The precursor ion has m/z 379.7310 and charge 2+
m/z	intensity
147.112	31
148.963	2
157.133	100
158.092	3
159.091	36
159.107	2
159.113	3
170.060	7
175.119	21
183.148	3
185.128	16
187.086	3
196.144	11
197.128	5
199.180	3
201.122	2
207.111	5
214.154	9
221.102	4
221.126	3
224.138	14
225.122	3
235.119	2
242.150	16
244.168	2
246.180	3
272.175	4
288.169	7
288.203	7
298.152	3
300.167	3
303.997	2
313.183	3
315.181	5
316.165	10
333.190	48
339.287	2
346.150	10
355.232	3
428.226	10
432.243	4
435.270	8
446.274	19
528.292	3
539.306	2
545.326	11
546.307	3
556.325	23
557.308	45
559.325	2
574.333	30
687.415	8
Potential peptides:
#1 AIQASIR - 50%
#2 ALQASLR - 50%
Explained peaks (top candidate):
  157.133 a2
  158.092 y1-NH3
  175.119 y1
  185.128 b2
  201.122 int. SI
  214.154 int. IQ-CO
  242.150 int. IQ
  288.203 y2
  313.183 b3
  446.274 y4
  556.325 y5-H2O
  557.308 y5-NH3
  574.333 y5
  687.415 y6

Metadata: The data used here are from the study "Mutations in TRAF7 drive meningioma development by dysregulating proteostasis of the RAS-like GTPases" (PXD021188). The sample originates from Homo sapiens. Conditions of this sample: material: primary meningeal cells; extract: tryptic digest, total proteome. The digesting enzyme was trypsin. The mass spectrometer was Q Exactive HF.